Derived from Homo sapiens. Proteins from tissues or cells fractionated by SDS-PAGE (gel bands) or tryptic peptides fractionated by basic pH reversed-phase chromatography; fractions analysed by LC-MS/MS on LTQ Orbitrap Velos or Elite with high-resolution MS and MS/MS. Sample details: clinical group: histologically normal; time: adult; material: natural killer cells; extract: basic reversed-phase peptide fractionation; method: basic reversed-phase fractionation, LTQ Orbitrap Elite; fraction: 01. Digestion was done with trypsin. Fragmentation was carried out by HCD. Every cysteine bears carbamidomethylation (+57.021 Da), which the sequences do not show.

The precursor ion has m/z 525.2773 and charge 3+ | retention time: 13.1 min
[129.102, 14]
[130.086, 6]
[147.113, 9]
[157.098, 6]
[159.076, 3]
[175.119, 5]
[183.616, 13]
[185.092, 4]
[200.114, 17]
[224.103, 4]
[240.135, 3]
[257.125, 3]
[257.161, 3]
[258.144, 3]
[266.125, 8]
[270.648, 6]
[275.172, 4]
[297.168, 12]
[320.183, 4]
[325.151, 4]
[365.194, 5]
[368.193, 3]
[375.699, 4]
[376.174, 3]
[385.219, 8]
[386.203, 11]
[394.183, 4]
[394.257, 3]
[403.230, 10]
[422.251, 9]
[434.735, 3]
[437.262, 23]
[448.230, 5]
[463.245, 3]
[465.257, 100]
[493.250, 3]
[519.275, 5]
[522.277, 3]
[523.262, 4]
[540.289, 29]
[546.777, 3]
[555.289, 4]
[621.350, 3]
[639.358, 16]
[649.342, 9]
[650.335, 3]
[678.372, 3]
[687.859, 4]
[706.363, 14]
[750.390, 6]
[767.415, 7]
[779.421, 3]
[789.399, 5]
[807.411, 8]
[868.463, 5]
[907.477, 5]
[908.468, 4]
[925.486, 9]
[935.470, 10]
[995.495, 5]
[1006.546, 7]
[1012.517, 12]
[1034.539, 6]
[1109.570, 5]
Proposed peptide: (carb)-RPPAPSGTQVHQQK [firm, 99%]
Modifications: carbamylation on the N-terminus | Chemical formula: C66H108N24O21 | Theoretical neutral mass: 1572.8121 Da | Backbone bonds with an ion: 12 of 13 | Protein: T-cell surface antigen CD2 (CD2, P06729) | Protein positions: 311-324 | Observed mass: 1572.810 Da | Residues whose order the peaks leave open: P3-A4
Labelled peaks: 147.11 is y1+ | 275.17 is y2+ | 403.23 is y3+ | 540.29 is y4+ | 270.65 is y4++ | 639.36 is y5+ | 320.18 is y5++ | 767.42 is y6+ | 868.46 is y7+ | 434.74 is y7++ | 925.49 is y8+ | 463.25 is y8++ | 1012.52 is y9+ | 1109.57 is y10+ | 555.29 is y10++ | 687.86 is y13++ | 200.11 is b1+ | 297.17 is b2+ | 465.26 is b4+ | 649.34 is b6+ | 706.36 is b7+ | 807.41 is b8+ | 935.47 is b9+ | 1034.54 is b10+ | 650.34 is b12++ | 129.10 is y1-H2O+ | 130.09 is y1-NH3+ | 257.16 is y2-H2O+ | 258.14 is y2-NH3+ | 385.22 is y3-H2O+ | 386.20 is y3-NH3+ | 522.28 is y4-H2O+ | 523.26 is y4-NH3+ | 750.39 is y6-NH3+ | 375.70 is y6-NH3++ | 907.48 is y8-H2O+ | 995.50 is y9-NH3+ | 546.78 is y10-NH3++ | 448.23 is b4-NH3+ | 789.40 is b8-H2O+ | 437.26 is a4+ | 621.35 is a6+ | 678.37 is a7+ | 779.42 is a8+ | 1006.55 is a10+ | 519.28 is parent-H2O+++ | 157.10 is internal PS-CO | 159.08 is internal GT | 185.09 is internal PS | 257.13 is internal QQ | 266.13 is internal HQ | 365.19 is internal QVH | 394.18 is internal HQQ | 493.25 is internal QVHQ